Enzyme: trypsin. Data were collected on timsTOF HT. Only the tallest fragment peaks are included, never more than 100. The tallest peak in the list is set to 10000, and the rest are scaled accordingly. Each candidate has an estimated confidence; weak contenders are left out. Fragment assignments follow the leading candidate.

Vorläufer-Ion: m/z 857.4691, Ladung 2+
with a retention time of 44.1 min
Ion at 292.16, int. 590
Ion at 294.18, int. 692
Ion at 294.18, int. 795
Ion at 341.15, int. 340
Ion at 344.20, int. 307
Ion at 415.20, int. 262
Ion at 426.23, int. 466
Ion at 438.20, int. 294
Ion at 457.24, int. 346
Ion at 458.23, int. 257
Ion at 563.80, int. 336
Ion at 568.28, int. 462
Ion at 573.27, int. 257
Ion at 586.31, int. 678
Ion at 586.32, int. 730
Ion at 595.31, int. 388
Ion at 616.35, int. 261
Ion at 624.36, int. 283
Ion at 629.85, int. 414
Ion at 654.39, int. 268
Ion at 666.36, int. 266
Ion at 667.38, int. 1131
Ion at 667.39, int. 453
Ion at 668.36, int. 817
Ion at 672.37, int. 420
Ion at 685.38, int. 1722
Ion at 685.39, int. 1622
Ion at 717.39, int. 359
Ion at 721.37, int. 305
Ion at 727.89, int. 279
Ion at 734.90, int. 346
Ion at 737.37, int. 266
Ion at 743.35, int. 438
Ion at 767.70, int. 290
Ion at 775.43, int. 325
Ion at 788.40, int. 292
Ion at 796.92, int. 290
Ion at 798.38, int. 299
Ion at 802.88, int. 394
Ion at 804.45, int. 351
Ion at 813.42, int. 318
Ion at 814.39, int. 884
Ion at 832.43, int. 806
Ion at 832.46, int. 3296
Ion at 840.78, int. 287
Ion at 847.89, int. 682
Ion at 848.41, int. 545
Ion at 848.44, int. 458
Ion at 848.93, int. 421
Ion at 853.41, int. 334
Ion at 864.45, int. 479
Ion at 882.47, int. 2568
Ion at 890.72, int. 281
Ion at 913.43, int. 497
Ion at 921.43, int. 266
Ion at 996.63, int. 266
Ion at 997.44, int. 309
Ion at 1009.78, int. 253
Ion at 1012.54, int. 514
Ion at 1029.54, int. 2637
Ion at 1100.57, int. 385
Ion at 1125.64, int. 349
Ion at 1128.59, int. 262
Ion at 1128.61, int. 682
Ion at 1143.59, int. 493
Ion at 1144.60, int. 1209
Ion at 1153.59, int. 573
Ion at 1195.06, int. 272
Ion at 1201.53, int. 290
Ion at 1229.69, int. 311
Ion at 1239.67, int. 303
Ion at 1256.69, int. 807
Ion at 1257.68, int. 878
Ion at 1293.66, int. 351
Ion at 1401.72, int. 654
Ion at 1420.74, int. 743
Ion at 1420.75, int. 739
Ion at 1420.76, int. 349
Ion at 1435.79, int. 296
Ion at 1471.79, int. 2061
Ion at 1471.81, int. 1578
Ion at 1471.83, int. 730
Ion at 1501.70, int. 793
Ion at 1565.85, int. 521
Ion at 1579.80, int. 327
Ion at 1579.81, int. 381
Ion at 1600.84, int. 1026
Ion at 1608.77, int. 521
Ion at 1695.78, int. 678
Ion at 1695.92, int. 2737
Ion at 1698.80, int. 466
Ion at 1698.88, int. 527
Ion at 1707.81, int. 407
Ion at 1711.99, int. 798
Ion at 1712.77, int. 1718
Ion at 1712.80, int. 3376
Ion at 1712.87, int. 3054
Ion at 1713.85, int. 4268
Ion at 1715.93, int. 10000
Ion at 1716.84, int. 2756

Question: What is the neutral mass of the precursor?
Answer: 1712.924 Da; that is (m/z − 1.00728) times 2.

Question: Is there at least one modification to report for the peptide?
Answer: Modifications to report: none.

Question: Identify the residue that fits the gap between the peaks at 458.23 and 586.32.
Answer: They sit 128.09 apart, and that matches lysine (K) (residue mass 128.09).

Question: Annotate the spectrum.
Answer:
m/z 294.18: y(2)
m/z 457.24: y(3)
m/z 882.47: y(7)
m/z 1029.54: y(8)
m/z 1128.61: y(9)
m/z 1256.69: y(10)
m/z 1471.79: y(12)
m/z 1600.84: y(13)
m/z 458.23: b(4)
m/z 586.32: b(5)
m/z 685.39: b(6)
m/z 832.46: b(7)
m/z 1144.60: b(10)
m/z 1257.68: b(11)
m/z 1420.75: b(12)
m/z 864.45: y(7)-18
m/z 727.89: y(12)-17^2
m/z 667.38: b(6)-18
m/z 668.36: b(6)-17
m/z 1012.54: b(9)-18
m/z 563.80: b(10)-18^2
m/z 1239.67: b(11)-18
m/z 1229.69: a(11)
m/z 344.20: int(VFP)
m/z 426.23: int(PTNI)
m/z 717.39: int(PTNIYK)

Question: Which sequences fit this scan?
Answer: IETNKVFPTNIYKF
Probability: 0.99

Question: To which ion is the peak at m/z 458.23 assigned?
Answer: Peak m/z 458.23 -> b(4): the first 4 residues (IETN), charge 1+.

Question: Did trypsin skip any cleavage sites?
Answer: No cut occurred after K5 and K13, so the count is 2.

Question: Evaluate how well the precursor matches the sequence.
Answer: Calculated m/z: 857.4642; error: +5.8 ppm.

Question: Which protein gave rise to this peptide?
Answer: Histidine kinase (D1632_11635, A0A3M7L8E5), residues 207 to 220 (other genes whose proteins hold it: 1).